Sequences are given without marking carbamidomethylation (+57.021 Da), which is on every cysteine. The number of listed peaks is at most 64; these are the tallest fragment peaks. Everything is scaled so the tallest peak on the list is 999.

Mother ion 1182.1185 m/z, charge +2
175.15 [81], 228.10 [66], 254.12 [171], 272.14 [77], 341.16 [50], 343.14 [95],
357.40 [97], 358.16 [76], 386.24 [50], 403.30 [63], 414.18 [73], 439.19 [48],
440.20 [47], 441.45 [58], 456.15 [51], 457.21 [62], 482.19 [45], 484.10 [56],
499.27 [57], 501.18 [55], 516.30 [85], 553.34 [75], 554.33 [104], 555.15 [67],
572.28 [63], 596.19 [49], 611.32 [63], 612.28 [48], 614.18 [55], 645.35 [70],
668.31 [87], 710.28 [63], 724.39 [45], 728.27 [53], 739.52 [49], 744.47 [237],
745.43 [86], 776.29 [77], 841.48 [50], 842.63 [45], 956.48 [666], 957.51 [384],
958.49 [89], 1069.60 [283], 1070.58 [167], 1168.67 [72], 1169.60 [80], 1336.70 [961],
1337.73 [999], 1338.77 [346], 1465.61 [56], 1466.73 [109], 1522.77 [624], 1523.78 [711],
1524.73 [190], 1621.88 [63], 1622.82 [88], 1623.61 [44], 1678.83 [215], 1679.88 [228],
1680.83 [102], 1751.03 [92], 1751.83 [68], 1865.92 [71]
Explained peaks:
y1	175.15
b3-H2O	254.12
b3	272.14
y3-NH3	386.24
y3	403.30
b5-NH3	482.19
y4	516.30
b6-H2O	596.19
y11-H2O²⁺	611.32
b6	614.18
y5	645.35
b7-NH3	668.31
y6	744.47
y6 isotope	745.43
y8	956.48
y8 isotope	957.51
y9	1069.60
y9 isotope	1070.58
y10	1168.67
y12	1336.70
y12 isotope	1337.73
y14	1522.77
y14 isotope	1523.78
y15	1621.88
y16	1678.83
y16 isotope	1679.88
Best candidate: ISAINDAGVGEPAVIPDVEIVER
Posterior probability: 0.90
PTMs: none
Chemical formula: C103H171N27O36
Share of listed intensity explained: 69%
Backbone bonds with an ion: 14 of 22
From protein: Titin (TTN, Q8WZ42)
Protein's organism: Homo sapiens

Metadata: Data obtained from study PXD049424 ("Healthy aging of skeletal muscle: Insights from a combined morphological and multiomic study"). The sample derives from Homo sapiens. The protease here was trypsin. The fragmentation method was HCD, and the measurements were made on Orbitrap Fusion Lumos. Expect fragment mass errors of up to 0.5 m/z.